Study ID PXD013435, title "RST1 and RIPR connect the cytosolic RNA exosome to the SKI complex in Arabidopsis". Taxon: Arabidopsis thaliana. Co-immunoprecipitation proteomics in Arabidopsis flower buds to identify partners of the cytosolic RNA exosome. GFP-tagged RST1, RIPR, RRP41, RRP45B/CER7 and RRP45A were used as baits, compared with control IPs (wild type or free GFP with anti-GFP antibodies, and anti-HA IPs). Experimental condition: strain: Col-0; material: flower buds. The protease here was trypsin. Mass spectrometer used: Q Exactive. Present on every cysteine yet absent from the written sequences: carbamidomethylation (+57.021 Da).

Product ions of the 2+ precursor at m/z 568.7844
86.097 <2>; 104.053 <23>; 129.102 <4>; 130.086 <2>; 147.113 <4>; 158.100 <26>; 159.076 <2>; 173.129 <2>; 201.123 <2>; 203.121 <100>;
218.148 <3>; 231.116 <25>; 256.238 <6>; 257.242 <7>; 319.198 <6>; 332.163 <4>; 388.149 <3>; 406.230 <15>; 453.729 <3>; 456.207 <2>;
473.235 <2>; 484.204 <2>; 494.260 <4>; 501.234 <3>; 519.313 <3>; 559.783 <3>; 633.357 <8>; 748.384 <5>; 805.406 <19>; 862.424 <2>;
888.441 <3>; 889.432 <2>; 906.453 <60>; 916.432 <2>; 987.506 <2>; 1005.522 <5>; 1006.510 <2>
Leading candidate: MVTGDNISTAK
Conf.: 99%
Molecular formula: C46H81N13O18S
Calculated mass: 1135.5543 Da
Precursor error: -0.1 ppm
Share of listed intensity explained: 85%
Residues whose order the peaks leave open: none
Marked peaks:
- 203.121: a_2
- 906.453: y_9
- 231.116: b_2
- 104.053: imm(M)
- 805.406: y_8
- 406.230: y_4
- 633.357: y_6
- 319.198: y_3
- 748.384: y_7
- 1005.522: y_10
- 129.102: y_1-18
- 147.113: y_1
- 332.163: b_3
- 494.260: y_10-18^2
- 559.783: parent-18^2
- 519.313: y_5
- 888.441: y_9-18
- 453.729: y_9^2
- 218.148: y_2
- 388.149: internal-TGDN
- 201.123: y_2-17
- 889.432: y_9-17
- 130.086: y_1-17
- 987.506: y_10-18
- 159.076: internal-TG
- 86.097: imm(L/I)